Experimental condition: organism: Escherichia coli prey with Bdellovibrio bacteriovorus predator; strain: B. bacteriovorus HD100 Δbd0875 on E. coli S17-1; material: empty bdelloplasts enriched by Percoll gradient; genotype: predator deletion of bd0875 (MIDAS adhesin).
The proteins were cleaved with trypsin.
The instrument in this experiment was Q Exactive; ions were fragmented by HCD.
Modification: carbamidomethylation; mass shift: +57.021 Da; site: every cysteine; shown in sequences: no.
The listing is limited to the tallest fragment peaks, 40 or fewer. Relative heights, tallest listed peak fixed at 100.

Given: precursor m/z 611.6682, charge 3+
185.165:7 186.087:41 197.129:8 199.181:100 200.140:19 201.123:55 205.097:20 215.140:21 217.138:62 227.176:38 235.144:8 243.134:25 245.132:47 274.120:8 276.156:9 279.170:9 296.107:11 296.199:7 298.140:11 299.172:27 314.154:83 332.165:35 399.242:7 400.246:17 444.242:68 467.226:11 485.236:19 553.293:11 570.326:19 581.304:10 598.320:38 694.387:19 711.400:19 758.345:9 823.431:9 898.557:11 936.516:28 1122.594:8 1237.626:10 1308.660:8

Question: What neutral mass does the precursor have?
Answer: Computed: 1831.983 Da. Method: (m/z − 1.00728) × 3.

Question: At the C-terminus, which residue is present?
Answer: It is lysine (K).

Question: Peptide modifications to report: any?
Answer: No, none to report.

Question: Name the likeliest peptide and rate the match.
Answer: LIANIADWLELHPAEK [0.99]

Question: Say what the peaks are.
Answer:
* 199.181 = a2
* 227.176 = b2
* 276.156 = y2
* 298.140 = int(PAE)
* 299.172 = int(IAN)
* 444.242 = y4
* 553.293 = y9-NH3^2
* 581.304 = y5
* 694.387 = y6
* 711.400 = b7
* 823.431 = y7
* 936.516 = y8
* 1122.594 = y9
* 1237.626 = y10
* 1308.660 = y11

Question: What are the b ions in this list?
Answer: b2 and b7.

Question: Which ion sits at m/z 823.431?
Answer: At m/z 823.431 the ion is y7, which denotes the last 7 residues (ELHPAEK), charge 1+.

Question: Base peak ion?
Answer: mz=199.181; ion=a2; description=the first 2 residues (LI), charge 1+, minus CO